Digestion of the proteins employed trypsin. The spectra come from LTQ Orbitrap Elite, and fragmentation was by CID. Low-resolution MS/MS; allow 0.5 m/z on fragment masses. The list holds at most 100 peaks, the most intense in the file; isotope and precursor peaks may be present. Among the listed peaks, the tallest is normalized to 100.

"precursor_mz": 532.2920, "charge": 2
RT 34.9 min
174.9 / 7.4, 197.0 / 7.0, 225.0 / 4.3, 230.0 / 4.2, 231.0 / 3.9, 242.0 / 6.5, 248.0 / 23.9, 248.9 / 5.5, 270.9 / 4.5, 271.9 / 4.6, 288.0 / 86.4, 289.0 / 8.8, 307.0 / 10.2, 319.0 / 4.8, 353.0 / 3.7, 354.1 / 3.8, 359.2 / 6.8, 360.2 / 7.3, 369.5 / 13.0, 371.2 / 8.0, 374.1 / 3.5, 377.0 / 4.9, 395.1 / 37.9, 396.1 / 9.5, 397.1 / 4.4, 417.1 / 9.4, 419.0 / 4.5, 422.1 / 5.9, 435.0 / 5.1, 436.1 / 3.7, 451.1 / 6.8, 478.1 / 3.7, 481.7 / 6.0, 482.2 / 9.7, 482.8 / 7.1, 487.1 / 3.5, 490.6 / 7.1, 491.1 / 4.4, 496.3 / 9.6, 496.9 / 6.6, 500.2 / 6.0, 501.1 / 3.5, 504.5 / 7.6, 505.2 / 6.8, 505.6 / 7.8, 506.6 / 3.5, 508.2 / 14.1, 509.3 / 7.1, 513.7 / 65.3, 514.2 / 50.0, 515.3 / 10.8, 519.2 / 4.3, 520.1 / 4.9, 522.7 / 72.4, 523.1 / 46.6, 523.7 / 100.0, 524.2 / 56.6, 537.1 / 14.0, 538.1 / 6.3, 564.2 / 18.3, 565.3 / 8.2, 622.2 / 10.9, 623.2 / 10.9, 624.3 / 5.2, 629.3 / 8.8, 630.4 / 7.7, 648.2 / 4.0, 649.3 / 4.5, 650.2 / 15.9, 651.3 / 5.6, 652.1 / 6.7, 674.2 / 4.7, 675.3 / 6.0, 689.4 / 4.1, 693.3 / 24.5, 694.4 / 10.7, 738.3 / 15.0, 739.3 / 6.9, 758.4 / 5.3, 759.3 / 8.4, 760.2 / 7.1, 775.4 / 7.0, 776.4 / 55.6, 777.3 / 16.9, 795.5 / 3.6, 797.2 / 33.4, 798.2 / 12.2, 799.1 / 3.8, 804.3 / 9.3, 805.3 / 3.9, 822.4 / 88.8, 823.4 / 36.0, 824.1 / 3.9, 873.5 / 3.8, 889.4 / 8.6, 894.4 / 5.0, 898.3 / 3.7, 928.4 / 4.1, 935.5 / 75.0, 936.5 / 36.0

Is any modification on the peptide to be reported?
Modifications to report: none.

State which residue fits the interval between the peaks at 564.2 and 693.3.
Difference 129.1, in line with glutamate (E) (residue mass 129.0).

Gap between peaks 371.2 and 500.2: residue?
Spacing 129.0 -> glutamate (E), residue mass 129.0.

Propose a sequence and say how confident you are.
KLEEFEIR [0.99]

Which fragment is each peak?
288.0 is y2 | 371.2 is b3 | 417.1 is y3 | 482.2 is b4-H2O | 500.2 is b4 | 523.7 is precursor-H2O 2+ | 564.2 is y4 | 565.3 is y4 M+1 | 629.3 is b5-H2O | 675.3 is y5-H2O | 693.3 is y5 | 694.4 is y5 M+1 | 758.4 is b6-H2O | 759.3 is b6-NH3 | 776.4 is b6 | 777.3 is b6 M+1 | 822.4 is y6 | 823.4 is y6 M+1 | 889.4 is b7 | 935.5 is y7 | 936.5 is y7 M+1

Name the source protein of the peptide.
DNA topoisomerase 4 subunit A (parC, A0A179B843, Rhizobium leguminosarum), residues 440 to 447 (other genes whose proteins hold it: 1).

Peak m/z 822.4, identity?
m/z 822.4 is y6: the last 6 residues (EEFEIR), charge 1+.

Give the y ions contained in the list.
y2, y3, y4, y5, y6 and y7.